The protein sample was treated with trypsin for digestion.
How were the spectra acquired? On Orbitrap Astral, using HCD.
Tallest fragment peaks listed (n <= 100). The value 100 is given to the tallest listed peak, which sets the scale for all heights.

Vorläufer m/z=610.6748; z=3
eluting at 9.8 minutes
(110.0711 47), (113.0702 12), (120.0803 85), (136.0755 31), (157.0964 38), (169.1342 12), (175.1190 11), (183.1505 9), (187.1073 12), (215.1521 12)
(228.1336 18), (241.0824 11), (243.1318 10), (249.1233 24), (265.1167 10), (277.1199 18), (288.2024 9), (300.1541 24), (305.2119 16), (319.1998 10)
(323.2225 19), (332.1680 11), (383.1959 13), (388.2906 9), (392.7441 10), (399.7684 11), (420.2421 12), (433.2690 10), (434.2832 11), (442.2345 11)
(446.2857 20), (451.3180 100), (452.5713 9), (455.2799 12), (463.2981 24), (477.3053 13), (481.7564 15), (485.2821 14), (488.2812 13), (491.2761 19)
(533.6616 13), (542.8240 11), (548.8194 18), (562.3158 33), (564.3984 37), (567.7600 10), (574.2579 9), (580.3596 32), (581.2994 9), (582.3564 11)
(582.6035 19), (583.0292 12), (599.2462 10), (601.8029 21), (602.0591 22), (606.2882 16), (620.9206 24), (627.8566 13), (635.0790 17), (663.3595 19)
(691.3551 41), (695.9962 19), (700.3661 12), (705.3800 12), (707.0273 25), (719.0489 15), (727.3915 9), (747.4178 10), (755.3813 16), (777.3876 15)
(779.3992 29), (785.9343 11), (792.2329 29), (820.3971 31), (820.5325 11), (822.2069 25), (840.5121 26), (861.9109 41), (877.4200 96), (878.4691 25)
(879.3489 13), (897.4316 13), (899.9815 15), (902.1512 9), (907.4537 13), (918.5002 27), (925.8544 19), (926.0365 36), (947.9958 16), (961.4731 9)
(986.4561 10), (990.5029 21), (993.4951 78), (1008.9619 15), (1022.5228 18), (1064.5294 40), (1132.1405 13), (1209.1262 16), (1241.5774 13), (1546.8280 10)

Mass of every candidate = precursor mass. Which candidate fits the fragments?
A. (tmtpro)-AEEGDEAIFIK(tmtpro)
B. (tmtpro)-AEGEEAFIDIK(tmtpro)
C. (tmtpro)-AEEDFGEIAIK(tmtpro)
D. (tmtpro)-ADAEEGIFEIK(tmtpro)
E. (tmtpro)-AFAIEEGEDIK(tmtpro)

Final answer: D, (tmtpro)-ADAEEGIFEIK(tmtpro). Count the b and y ions that match: 4 for A, 6 for B, 3 for C, 10 for D and 2 for E.

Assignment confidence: near certain
Fragment ions: {"451.3180": "y_1+ +K(tmtpro)", "564.3984": "y_2+ +I", "840.5121": "y_4+ +FE", "477.3053": "y_5++ +I", "491.2761": "b_2+ +(tmtpro)-AD", "562.3158": "b_3+ +A", "691.3551": "b_4+ +E", "820.3971": "b_5+ +E", "877.4200": "b_6+ +G", "990.5029": "b_7+ +I", "663.3595": "a_4+", "300.1541": "internal EGI", "120.0803": "immonium F", "305.2119": "tag ion"}